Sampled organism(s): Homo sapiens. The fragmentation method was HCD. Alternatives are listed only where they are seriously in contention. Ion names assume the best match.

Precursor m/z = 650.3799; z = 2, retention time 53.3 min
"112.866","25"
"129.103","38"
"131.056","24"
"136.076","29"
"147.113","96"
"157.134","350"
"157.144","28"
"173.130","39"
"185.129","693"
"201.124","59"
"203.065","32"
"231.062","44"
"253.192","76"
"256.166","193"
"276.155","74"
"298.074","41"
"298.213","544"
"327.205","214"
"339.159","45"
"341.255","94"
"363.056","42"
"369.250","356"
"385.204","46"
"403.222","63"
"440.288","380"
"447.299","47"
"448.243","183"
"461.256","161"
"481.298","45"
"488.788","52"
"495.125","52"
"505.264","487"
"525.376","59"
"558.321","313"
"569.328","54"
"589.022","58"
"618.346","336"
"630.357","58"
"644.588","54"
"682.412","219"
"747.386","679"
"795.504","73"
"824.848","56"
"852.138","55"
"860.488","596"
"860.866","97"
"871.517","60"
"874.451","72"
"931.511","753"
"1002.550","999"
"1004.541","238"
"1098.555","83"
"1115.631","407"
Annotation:
1002.550	y10
931.511	y9
185.129	b2
747.386	y7
298.213	b3
505.264	y5
1115.631	y11
440.288	b5
369.250	b4
157.134	a2
618.346	y6
558.321	y11^2+
682.412	b7
256.166	internal IAA
448.243	y4
147.113	y1
341.255	a4
276.155	y2
795.504	b8
129.103	y1-H2O
Leading candidate: ALIAALELGTAEK [99%]
Mods: none
Chemical formula: C58H102N14O19
Share of listed intensity explained: 73%
Taxon: Homo sapiens
Precursor neutral mass: 1298.745 Da
Stretches of unproven order: A1-L2, T10-A11